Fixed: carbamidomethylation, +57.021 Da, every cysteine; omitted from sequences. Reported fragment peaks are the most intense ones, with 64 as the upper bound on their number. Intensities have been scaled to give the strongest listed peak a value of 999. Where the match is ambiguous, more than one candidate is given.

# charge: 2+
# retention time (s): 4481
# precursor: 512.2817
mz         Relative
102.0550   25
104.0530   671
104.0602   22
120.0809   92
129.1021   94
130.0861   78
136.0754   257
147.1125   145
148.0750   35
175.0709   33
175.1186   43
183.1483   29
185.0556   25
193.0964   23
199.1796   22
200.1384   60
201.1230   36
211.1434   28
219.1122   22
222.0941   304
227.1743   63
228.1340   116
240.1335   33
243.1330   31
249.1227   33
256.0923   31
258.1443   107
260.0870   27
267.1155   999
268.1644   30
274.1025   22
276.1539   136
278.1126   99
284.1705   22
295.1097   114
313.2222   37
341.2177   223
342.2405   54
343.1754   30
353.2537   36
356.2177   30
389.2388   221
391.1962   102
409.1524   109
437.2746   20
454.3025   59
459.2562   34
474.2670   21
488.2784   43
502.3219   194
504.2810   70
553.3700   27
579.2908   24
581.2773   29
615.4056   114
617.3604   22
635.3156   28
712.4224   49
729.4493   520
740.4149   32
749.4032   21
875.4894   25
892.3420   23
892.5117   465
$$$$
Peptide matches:
1. MYNLLLEK [near certain, 99%]
Molecular formula: C47H78N10O13S; Theoretical neutral mass: 1022.5471 Da; Precursor mass error: +1.8 ppm; Matched intensity: 80%; Source protein: Peptidase C14 caspase domain-containing protein (AXG93_237s1000, A0A176VKF0); Position in protein: 29-36; Residues whose order the peaks leave open: none
What each peak is:
Imm-E 102.0550
Imm-M 104.0530
y1-H2O 129.1021
y1-NH3 130.0861
Imm-Y 136.0754
y1 147.1125
int. LL-CO 199.1796
int. NL-CO 200.1384
int. LL 227.1743
int. NL 228.1340
int. LE 243.1330
y2-H2O 258.1443
a2 267.1155
y2 276.1539
int. YN 278.1126
b2 295.1097
int. NLL 341.2177
int. LLE 356.2177
y3 389.2388
int. YNL 391.1962
b3 409.1524
int. NLLL 454.3025
y4 502.3219
int. YNLL 504.2810
y5 615.4056
b5 635.3156
y6-NH3 712.4224
y6 729.4493
y7-NH3 875.4894
y7 892.5117

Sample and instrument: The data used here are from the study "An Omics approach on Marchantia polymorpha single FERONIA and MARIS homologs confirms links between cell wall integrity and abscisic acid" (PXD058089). The sample comes from Marchantia polymorpha. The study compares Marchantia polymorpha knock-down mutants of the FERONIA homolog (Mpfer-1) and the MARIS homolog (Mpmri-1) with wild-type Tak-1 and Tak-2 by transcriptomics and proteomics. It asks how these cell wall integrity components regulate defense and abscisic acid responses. Experimental condition: run type: fraction series; material: thallus with rhizoids; pooled conditions: Tak-1, Tak-2, Mpfer-1, Mpmri-1; extract: strong cation exchange fractionation; fraction: SCX fraction 6. Proteolytic enzyme: trypsin. The instrument was Q Exactive Plus, and the fragmentation method was HCD.